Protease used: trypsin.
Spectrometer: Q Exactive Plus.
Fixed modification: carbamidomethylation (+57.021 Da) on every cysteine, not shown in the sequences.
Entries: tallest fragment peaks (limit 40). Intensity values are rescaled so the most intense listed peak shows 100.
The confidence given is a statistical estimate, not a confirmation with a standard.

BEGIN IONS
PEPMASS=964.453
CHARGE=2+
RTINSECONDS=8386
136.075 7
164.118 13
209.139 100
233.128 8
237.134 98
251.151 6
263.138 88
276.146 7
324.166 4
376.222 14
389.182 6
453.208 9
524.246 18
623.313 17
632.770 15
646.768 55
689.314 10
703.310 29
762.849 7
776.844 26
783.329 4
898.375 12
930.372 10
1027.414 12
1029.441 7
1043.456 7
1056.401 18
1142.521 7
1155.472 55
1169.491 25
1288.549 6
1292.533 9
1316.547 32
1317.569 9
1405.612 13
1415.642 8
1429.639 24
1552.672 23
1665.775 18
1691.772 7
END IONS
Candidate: HVSEAVCDEQHLFLPF
Chance of being right: 99%
PTMs: only the fixed ones | Chemical formula: C87H126N22O26S | Theoretical neutral mass: 1926.8934 Da | Share of listed intensity explained: 73% | Bond coverage: 12 of 15 | Neutral mass: 1926.891 Da | Peptide ends: one end was not made by the enzyme | Stretches of unproven order: H1-V2, C7-D8, P15-F16
Peaks accounted for: 209.139 is a2+; 237.134 is b2+; 263.138 is y2+; 1155.472 is b10+; 646.768 is b11++; 703.310 is b12++; 776.844 is b13++; 1552.672 is b13+; 524.246 is b5+; 1665.775 is b14+; 623.313 is b6+; 376.222 is y3+; 1405.612 is b12+; 898.375 is b8+; 1027.414 is b9+; 1292.533 is b11+; 453.208 is b4+; 1691.772 is y14+; 251.151 is internal-HL; 324.166 is b3+